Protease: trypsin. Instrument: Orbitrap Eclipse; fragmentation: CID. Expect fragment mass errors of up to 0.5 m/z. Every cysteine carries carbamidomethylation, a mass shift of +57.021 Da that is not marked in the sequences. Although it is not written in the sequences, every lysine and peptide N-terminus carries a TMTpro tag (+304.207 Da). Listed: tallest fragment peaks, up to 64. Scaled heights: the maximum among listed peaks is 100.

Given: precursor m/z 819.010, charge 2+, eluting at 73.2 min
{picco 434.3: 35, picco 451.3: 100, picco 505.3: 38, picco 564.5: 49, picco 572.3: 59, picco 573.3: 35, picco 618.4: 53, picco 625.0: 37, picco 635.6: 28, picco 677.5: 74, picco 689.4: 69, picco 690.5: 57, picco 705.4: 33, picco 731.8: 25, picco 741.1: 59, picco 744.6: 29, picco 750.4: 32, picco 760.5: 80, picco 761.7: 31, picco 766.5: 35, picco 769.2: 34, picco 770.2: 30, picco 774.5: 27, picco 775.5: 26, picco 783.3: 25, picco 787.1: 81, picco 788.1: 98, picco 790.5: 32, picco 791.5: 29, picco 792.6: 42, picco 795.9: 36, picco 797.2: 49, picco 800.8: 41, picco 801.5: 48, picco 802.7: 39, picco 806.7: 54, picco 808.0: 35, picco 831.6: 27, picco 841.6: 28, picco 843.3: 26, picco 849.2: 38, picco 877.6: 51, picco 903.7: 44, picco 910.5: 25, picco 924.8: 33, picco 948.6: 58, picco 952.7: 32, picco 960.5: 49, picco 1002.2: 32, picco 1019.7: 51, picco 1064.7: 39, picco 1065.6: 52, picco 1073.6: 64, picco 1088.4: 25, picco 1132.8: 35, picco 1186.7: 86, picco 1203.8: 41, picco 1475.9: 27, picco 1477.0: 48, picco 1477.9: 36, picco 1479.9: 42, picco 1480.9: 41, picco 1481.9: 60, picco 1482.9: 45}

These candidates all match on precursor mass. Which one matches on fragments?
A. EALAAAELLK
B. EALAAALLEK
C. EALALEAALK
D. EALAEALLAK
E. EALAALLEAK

A

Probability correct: 99%
Peak identities: {"451.3": "y1 +K", "564.5": "y2 +L", "677.5": "y3 +L", "806.7": "y4 +E", "877.6": "y5 +A", "948.6": "y6 +A", "1019.7": "y7 +A", "1132.8": "y8 +L", "1203.8": "y9 +A", "434.3": "b1 +E", "505.3": "b2 +A", "618.4": "b3 +L", "689.4": "b4 +A", "760.5": "b5 +A", "831.6": "b6 +A", "960.5": "b7 +E", "1073.6": "b8 +L", "1186.7": "b9 +L", "761.7": "b5 13C"}